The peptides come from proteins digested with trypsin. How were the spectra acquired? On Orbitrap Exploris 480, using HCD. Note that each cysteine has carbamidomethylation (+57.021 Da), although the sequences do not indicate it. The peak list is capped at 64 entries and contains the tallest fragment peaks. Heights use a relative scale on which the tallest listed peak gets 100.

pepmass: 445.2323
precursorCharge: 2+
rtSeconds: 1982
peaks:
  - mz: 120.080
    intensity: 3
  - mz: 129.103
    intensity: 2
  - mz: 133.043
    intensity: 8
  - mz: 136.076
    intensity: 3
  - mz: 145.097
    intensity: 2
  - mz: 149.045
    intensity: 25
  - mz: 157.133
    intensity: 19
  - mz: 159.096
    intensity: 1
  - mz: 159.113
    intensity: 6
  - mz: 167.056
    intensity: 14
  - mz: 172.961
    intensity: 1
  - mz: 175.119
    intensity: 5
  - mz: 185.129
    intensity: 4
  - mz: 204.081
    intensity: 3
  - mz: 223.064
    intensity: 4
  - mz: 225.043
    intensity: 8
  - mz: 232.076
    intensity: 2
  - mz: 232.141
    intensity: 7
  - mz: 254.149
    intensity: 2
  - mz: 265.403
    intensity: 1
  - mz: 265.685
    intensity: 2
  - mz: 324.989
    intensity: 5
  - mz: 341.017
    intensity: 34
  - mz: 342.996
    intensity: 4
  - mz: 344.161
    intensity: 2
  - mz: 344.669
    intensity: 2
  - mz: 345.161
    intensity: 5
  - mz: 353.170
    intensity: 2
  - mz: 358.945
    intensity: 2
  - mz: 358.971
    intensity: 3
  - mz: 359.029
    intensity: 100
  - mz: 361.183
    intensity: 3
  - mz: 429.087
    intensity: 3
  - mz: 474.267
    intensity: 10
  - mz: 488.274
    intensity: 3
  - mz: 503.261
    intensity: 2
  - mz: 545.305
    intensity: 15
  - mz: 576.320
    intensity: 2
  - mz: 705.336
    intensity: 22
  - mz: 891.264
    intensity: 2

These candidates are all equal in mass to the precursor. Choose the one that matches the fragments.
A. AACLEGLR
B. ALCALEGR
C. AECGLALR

Choose B, ALCALEGR. Matched fragment ions of the b and y series: 2 for A, 9 for B and 1 for C.

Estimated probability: 99%
Marked peaks:
- immonium C(cam), 133.043
- a2, 157.133
- y1, 175.119
- b2, 185.129
- y2, 232.141
- y3-NH3, 344.161
- b3, 345.161
- y6++, 353.170
- y3, 361.183
- y4, 474.267
- y5, 545.305
- y6, 705.336